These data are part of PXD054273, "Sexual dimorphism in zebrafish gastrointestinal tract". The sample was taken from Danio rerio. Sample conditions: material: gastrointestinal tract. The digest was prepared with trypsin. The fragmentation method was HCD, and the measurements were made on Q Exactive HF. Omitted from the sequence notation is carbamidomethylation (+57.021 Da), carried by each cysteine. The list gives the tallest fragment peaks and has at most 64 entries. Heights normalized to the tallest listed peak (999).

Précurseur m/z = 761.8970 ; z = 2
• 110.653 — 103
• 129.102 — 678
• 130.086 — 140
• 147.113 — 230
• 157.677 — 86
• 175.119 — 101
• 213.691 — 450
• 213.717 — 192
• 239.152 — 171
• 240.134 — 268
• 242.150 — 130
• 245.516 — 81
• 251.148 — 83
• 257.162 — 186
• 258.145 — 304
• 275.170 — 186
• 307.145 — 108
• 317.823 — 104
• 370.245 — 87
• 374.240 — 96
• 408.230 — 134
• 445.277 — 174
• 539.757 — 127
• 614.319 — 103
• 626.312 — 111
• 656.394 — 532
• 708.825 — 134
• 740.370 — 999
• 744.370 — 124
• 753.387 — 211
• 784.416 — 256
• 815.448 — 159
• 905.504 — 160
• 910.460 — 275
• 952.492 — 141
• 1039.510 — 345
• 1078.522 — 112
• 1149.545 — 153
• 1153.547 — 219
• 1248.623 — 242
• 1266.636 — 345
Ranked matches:
1) KQLNSGAYTDAVQK (0.99)
Modified residues: none | Elemental formula: C65H107N19O23 | Theoretical neutral mass: 1521.7787 Da | Precursor error: +0.5 ppm | Share of listed intensity explained: 51% | From protein: Palmitoyl-protein thioesterase 1 (ppt1, F1R8J6) | Residues: 162-175 | Neutral mass: 1521.779 Da | Order not shown by the fragments: K1-Q2, G6-D10
Peak annotations:
• 110.653 — 103 "n/a"
• 129.102 — 678 "y1-18"
• 130.086 — 140 "y1-17"
• 147.113 — 230 "y1"
• 157.677 — 86 "n/a"
• 175.119 — 101 "n/a"
• 213.691 — 450 "n/a"
• 213.717 — 192 "n/a"
• 239.152 — 171 "b2-18"
• 240.134 — 268 "b2-17"
• 242.150 — 130 "internal QL"
• 245.516 — 81 "n/a"
• 251.148 — 83 "n/a"
• 257.162 — 186 "b2"
• 258.145 — 304 "y2-17"
• 275.170 — 186 "y2"
• 307.145 — 108 "n/a"
• 317.823 — 104 "n/a"
• 370.245 — 87 "b3"
• 374.240 — 96 "y3"
• 408.230 — 134 "n/a"
• 445.277 — 174 "y4"
• 539.757 — 127 "b10^2"
• 614.319 — 103 "n/a"
• 626.312 — 111 "n/a"
• 656.394 — 532 "n/a"
• 708.825 — 134 "n/a"
• 740.370 — 999 "n/a"
• 744.370 — 124 "n/a"
• 753.387 — 211 "parent-17^2"
• 784.416 — 256 "n/a"
• 815.448 — 159 "n/a"
• 905.504 — 160 "n/a"
• 910.460 — 275 "n/a"
• 952.492 — 141 "y9"
• 1039.510 — 345 "y10"
• 1078.522 — 112 "b10"
• 1149.545 — 153 "b11"
• 1153.547 — 219 "y11"
• 1248.623 — 242 "b12"
• 1266.636 — 345 "y12"